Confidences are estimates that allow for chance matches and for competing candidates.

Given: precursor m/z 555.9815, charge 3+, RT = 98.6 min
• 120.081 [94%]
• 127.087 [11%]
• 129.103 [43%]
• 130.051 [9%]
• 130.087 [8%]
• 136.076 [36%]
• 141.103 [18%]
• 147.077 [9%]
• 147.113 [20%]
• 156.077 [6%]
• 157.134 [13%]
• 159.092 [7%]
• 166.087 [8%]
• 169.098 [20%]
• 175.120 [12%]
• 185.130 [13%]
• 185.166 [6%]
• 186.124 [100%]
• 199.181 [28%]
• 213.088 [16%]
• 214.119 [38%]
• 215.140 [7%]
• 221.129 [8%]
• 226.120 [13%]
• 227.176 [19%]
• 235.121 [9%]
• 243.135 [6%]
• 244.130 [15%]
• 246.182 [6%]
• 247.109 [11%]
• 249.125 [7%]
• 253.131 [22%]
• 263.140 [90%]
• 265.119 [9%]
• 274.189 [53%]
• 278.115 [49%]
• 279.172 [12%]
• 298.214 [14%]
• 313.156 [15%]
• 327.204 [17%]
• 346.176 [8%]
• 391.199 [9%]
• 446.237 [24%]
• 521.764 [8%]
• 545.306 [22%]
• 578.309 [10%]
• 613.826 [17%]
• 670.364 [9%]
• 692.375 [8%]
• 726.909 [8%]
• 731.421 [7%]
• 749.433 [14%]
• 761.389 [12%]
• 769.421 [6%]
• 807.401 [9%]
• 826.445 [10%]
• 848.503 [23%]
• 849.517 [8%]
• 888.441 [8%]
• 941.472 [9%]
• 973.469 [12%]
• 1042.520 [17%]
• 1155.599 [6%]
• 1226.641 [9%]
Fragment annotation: y1 +K 147.113; y2 +V 246.182; y7 769.421; y8 +G 826.445; y9 +D 941.472; y10 +T 1042.520; y10^2 521.764; y11 +L 1155.599; y11^2 578.309; y12 +A 1226.641; y12^2 613.826; y13^2 +I 670.364; y14^2 +L 726.909; b2 +NV 214.119; b3 +L 327.204; y1-H2O 129.103; y1-NH3 130.087; a2 186.124; internal-LIA 298.214
Top hit: NVLIALTDGHASDLVK - 0.99
Formula: C73H124N20O24
Calculated mass: 1664.9097 Da
Bond coverage: 10 of 15
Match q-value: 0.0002
Observed mass: 1664.923 Da

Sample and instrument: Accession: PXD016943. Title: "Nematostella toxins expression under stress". The analysed material came from Nematostella vectensis. Conditions of this sample: material: whole polyps (3 females pooled); strain: North Carolina population; treatment: control (20 °C, normal conditions). Digestion protease: trypsin. Tandem mass spectra were obtained on Q Exactive by means of HCD fragmentation.